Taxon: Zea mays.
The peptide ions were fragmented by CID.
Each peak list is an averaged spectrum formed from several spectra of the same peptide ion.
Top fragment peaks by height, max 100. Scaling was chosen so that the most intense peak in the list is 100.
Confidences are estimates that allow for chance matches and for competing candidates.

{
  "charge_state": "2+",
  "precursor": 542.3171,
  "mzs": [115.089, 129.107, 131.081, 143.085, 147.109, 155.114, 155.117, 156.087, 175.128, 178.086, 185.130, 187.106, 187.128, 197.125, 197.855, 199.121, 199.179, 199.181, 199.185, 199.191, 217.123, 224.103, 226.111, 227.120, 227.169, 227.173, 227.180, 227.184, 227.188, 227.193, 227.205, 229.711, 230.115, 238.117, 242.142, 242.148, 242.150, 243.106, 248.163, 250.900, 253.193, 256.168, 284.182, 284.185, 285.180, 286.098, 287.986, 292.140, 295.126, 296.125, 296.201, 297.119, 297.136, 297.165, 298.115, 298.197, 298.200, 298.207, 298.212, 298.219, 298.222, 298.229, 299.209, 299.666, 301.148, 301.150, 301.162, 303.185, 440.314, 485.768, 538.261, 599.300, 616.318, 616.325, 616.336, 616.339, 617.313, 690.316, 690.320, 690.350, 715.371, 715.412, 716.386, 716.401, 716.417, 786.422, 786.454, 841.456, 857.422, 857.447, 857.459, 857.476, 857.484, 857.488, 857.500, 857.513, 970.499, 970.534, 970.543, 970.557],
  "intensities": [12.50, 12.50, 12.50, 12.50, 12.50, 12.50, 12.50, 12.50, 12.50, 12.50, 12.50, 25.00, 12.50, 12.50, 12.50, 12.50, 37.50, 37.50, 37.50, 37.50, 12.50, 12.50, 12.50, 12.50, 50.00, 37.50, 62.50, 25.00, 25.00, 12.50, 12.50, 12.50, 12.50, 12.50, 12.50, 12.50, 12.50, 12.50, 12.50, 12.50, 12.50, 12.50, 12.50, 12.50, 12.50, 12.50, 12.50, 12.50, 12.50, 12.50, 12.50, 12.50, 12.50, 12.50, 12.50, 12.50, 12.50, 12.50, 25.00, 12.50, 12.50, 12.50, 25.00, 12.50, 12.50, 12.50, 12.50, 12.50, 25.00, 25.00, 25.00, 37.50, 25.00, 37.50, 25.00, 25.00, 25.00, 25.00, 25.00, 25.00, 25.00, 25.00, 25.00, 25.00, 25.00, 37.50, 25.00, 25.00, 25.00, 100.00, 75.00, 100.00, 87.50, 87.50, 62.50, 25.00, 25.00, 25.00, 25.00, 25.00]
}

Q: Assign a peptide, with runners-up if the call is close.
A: ILAAVQNAQR
Match confidence: 99%
Other candidates: n/a

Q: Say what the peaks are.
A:
y5: 616.318
y6: 715.371
y7: 786.422
y8: 857.459
y9: 970.543
y9^2: 485.768
b2: 227.173
b3: 298.212
y5-NH3: 599.300
a2: 199.181

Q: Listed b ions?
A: b2 and b3.